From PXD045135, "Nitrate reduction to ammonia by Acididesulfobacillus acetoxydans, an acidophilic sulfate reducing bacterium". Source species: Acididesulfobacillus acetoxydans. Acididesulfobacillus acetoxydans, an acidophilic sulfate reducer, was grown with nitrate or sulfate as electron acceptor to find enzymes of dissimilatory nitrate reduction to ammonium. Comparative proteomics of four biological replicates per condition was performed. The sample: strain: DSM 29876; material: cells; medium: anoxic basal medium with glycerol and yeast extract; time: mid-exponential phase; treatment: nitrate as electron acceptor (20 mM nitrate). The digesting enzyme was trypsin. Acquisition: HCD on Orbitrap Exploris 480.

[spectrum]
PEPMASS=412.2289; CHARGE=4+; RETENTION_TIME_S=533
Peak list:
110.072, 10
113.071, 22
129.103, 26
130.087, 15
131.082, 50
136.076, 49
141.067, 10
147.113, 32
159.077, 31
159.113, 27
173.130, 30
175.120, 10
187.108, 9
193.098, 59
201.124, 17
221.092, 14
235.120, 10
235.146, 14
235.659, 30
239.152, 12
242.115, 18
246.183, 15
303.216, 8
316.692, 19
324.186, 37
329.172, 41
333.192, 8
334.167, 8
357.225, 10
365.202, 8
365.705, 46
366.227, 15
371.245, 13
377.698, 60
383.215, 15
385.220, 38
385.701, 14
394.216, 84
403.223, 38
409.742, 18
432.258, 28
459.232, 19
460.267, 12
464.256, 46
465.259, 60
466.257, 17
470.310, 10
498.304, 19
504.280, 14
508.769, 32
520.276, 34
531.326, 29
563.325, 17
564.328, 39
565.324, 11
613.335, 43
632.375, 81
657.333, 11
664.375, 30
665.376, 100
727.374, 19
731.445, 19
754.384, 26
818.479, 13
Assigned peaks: 147.113: y(1) +K | 303.216: y(2) +R | 432.258: y(3) +E | 531.326: y(4) +V | 632.375: y(5) +T | 316.692: y(5)++ | 731.445: y(6) +V | 366.227: y(6)++ | 818.479: y(7) +S | 409.742: y(7)++ | 460.267: y(8)++ +T | 385.220: b(3) +VRE | 498.304: b(4) +I | 613.335: b(5) +D | 727.374: b(6) +N | 129.103: y(1)-H2O | 130.087: y(1)-NH3 | 508.769: y(9)-NH3++ | 239.152: b(2)-NH3 | 357.225: a(3) | 470.310: a(4)
Peptide: VREIDNTSVTVERK, 99%
Formula: C68H120N22O25
Backbone bonds with an ion: 11 of 13
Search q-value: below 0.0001
Precursor neutral mass: 1644.886 Da
Probably mixed in: GYVYPHHHAR, 3+, precursor 412.87. Ions: 175.120: y(1) | 221.092: b(2) | 383.215: y(3) | 520.276: y(4) | 657.333: y(5) | 754.384: y(6)